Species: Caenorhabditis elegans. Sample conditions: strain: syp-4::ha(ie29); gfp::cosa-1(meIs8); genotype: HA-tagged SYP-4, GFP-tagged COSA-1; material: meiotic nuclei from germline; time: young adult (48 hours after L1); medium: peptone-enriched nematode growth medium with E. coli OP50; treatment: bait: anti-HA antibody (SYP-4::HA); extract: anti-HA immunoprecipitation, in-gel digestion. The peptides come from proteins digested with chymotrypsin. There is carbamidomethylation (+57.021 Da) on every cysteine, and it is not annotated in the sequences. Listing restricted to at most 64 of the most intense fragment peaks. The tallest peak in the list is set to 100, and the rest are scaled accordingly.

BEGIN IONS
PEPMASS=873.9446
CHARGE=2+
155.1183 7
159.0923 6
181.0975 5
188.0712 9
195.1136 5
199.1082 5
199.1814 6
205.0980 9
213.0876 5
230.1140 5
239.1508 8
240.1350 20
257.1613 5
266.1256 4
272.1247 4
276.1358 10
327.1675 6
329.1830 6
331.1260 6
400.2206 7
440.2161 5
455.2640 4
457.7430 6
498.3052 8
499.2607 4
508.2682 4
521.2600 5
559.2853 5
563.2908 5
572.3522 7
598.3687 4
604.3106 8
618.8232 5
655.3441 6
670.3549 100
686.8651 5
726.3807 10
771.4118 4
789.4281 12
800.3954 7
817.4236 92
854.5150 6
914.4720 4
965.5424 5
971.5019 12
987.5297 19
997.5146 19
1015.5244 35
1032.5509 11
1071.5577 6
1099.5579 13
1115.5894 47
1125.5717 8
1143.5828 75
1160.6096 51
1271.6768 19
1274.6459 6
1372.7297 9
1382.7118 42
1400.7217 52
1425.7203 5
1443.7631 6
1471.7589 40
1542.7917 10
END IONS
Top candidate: LLDRGDFPTQKEAAW
Est. probability: 99%
Molecular formula: C79H119N21O24
Calculated mass: 1745.8737 Da
Cleavages seen: 10 of 14
Cleavage: one end was not made by the enzyme
Residues the ladder does not order: L1-R4, G5-D6
Peak identities: b6 = 670.3549 | b7 = 817.4236 | b10 = 1143.5828 | b12 = 1400.7217 | a10 = 1115.5894 | b12-H2O = 1382.7118 | b13 = 1471.7589 | b9 = 1015.5244 | b9-H2O = 997.5146 | b11 = 1271.6768 | a9 = 987.5297 | a7 = 789.4281 | b14 = 1542.7917 | y2 = 276.1358 | a12 = 1372.7297 | y1 = 205.0980 | y5 = 604.3106 | b10-H2O = 1125.5717 | b4 = 498.3052 | internal-KEAA = 400.2206 | b7-NH3 = 800.3954 | internal-KEA = 329.1830 | b8²⁺ = 457.7430 | internal-PTQKEA = 655.3441 | a2 = 199.1814 | internal-PTQ = 327.1675 | imm. W = 159.0923 | a13 = 1443.7631 | internal-PT-H2O = 181.0975 | internal-QK = 257.1613 | internal-PT = 199.1082 | b10-H2O²⁺ = 563.2908 | internal-TQ = 230.1140 | b9-H2O²⁺ = 499.2607 | b9²⁺ = 508.2682 | b8 = 914.4720 | internal-EAA = 272.1247 | internal-PTQK = 455.2640